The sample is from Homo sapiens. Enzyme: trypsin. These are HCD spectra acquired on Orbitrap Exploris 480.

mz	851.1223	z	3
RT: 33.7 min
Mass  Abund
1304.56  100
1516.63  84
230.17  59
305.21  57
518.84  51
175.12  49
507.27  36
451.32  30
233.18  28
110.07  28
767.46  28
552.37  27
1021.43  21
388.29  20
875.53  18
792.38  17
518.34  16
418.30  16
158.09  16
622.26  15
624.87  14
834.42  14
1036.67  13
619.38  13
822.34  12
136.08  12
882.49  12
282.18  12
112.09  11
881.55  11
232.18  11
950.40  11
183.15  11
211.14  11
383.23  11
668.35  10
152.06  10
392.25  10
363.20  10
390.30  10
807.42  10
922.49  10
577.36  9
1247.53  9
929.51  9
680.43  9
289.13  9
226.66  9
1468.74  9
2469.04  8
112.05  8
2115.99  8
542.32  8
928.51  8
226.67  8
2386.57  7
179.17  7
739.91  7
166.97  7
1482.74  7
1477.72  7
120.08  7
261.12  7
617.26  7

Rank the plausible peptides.
- [+304.2071]-SDSGK[+304.2071]PYYYN[+0.9840]SQTK[+304.2071] (98%)

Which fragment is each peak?
451.32 is y1 +K[+304.2071] | 552.37 is y2 +T | 680.43 is y3 +Q | 767.46 is y4 +S | 882.49 is y5 +N[+0.9840] | 1468.74 is y9 | 392.25 is b1 +[+304.2071]-S | 507.27 is b2 +D | 542.32 is b5++ +SGK[+304.2071] | 136.08 is Imm-Y | 305.21 is cleaved tag